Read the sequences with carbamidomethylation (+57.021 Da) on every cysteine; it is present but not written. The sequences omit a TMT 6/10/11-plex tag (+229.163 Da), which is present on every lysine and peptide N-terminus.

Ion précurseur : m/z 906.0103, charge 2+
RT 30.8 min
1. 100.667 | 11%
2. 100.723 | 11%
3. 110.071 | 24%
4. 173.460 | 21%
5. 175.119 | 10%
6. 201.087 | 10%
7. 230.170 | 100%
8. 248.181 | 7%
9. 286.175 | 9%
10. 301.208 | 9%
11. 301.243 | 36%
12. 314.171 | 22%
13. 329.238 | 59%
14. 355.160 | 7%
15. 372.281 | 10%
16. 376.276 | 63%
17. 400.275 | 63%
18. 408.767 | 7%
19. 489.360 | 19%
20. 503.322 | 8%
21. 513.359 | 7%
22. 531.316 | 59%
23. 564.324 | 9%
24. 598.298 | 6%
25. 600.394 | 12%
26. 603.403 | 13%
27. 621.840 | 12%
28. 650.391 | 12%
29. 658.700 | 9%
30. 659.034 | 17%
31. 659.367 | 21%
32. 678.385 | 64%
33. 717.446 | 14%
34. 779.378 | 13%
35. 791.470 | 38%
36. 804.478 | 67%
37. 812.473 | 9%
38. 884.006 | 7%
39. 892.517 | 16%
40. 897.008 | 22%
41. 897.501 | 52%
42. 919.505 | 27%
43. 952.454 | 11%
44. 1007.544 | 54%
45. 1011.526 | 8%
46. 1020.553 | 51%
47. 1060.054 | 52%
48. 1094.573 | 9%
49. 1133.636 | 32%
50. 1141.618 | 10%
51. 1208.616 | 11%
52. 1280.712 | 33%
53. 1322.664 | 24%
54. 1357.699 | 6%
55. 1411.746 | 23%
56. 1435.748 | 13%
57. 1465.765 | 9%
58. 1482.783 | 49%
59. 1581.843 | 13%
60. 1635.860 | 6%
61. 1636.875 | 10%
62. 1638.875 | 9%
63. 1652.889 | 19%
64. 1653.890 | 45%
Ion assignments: y1 +K at 376.276; y2 +I at 489.360; y3 +N at 603.403; y4 +N at 717.446; y5 +S at 804.478; y6 +D at 919.505; y7 +T at 1020.553; y8 +L at 1133.636; y9 +F at 1280.712; y10 +M at 1411.746; y11 +A at 1482.783; b1 +V at 329.238; b2 +A at 400.275; b3 +M at 531.316; b4 +F at 678.385; b5 +L at 791.470; b6 +T at 892.517; b7 +D at 1007.544; b8 +S at 1094.573; b9 +N at 1208.616; b10 +N at 1322.664; b11 +I at 1435.748; y11-NH3 at 1465.765; a1 at 301.243; a2 at 372.281; a3 at 503.322; a4 at 650.391; precursor-H2O(2+) at 897.008; precursor-NH3(2+) at 897.501; cleaved tag at 230.170
ID: VAMFLTDSNNIK
Confidence: confident
Mods: only the fixed ones
Error: -0.2 ppm
Share of listed intensity explained: 70%
Bonds covered: 11 of 11
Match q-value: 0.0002
From protein: Lysine--tRNA ligase (KARS1, Q15046)
Protein positions: 554-565
Neutral mass: 1810.006 Da
Order not fixed by the main ion series: none

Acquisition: Material from Homo sapiens was analysed. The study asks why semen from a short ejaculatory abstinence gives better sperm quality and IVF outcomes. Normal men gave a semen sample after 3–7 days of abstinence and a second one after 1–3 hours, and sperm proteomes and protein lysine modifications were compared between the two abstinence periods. Experimental condition: material: sperm from semen; clinical group: normal. The enzyme used for digestion was trypsin. Fragment spectra were generated by HCD and measured on Orbitrap Fusion.